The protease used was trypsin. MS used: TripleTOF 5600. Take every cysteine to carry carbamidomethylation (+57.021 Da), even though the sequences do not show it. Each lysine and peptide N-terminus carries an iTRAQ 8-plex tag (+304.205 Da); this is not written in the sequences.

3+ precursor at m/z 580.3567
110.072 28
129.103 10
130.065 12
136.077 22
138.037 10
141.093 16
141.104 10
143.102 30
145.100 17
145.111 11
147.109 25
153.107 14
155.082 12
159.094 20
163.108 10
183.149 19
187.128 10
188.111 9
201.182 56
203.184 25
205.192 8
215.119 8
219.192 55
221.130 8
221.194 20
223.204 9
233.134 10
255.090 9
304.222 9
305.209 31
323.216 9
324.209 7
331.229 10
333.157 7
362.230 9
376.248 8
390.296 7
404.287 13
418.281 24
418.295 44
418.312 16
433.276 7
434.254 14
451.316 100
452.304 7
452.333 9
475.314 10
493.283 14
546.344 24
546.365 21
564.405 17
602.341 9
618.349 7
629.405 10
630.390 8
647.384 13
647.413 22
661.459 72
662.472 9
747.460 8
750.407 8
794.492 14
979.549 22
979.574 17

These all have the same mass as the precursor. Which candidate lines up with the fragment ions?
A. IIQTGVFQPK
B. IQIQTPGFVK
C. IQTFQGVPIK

The answer is IQTFQGVPIK, option C.

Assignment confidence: very strong
Ions assigned: {"451.316": "y1+", "661.459": "y3+", "418.295": "b1+", "647.413": "b3+", "979.549": "b6+", "546.365": "b2+", "564.405": "y2+", "331.229": "y3++", "333.157": "int FQG", "390.296": "a1+"}